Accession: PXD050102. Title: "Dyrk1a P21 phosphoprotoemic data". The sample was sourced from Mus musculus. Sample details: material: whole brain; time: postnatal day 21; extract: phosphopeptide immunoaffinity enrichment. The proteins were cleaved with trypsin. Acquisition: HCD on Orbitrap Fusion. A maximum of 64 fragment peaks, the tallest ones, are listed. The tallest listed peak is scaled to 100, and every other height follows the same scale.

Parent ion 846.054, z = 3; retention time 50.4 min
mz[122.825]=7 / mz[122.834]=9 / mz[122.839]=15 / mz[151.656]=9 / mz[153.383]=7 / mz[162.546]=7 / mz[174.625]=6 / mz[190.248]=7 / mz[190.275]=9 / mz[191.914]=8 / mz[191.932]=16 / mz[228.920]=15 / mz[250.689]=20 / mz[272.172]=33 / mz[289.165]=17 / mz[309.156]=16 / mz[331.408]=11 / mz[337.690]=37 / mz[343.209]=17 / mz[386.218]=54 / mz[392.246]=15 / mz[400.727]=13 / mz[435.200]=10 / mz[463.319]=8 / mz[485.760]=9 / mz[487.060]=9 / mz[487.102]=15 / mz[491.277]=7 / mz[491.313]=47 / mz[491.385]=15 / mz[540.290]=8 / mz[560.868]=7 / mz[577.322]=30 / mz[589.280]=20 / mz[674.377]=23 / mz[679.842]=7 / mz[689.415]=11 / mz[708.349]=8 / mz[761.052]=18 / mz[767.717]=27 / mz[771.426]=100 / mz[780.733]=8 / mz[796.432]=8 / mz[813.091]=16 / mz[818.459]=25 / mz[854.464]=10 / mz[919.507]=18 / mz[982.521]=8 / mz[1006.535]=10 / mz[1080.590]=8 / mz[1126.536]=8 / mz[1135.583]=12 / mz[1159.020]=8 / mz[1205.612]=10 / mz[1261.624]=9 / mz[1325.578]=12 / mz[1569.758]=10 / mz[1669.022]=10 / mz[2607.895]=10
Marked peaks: 272.172 y2 +PR; 343.209 y3 +A; 577.322 y5 +PH; 289.165 y5^2+; 674.377 y6 +P; 337.690 y6^2+; 771.426 y7 +P; 386.218 y7^2+; 589.280 y11^2+; 392.246 b1 +(tmtpro)-S; 491.313 b2 +V; 689.415 b4 +PT; 818.459 b5 +E; 919.507 b6 +T; 1006.535 b7 +S; 1135.583 b8 +E; 854.464 y8-98; 982.521 y10-98; 540.290 y11-98^2+; 1261.624 b10-98; 463.319 a2
Assignment: (tmtpro)-SVPTETSEGS(ph)PGAT(ph)PPPHAPR
Probability correct: 0.99
PTMs: a TMTpro tag on the N-terminus, phosphorylation on S10 and phosphorylation on T14 | Formula: C96[13C]7H165N27[15N]2O41P2 | Calculated mass: 2535.1369 Da | Intensity explained: 55% | Source protein: PR domain zinc finger protein 2 (Prdm2, A2A7B5) | Organism: Mus musculus